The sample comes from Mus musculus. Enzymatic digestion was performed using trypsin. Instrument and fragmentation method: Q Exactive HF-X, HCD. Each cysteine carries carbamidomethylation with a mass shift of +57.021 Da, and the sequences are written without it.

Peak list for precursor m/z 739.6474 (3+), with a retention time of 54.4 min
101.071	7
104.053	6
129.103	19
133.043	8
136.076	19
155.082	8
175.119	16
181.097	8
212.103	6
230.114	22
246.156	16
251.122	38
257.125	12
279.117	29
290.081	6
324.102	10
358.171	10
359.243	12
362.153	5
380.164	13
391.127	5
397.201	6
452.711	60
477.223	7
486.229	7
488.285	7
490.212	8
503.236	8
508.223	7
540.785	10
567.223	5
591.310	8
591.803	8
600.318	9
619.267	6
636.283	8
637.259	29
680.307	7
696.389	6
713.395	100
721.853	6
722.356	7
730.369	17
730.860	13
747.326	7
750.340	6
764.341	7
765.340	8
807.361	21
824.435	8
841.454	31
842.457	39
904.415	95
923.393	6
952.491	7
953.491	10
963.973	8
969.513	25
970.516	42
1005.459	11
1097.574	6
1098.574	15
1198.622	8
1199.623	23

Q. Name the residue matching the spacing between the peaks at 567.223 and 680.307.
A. Here the gap is 113.084, a match for leucine or isoleucine (L/I) with its residue mass of 113.084.

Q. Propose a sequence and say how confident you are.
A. YCKDINECETPGICMNGR (confidence 0.99)

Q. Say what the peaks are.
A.
y1: 175.119
y4: 477.223
y5: 637.259
y6: 750.340
y7: 807.361
y8: 904.415
y8^2+: 452.711
y9: 1005.459
y9^2+: 503.236
b2: 324.102
b4: 567.223
b5: 680.307
b7: 923.393
int. CET: 391.127
immonium M: 104.053
immonium C(cam): 133.043
immonium Y: 136.076
Probably mixed in: MFTQQQPQELAR, charge 2, m/z 738.87; its peaks: y2 246.156, b2 279.117, y3 359.243, b3 380.164, y4 488.285, b4 508.223, b5 636.283, y6 713.395, b6 764.341, y7 841.454, y8 969.513, y9 1097.574, y10 1198.622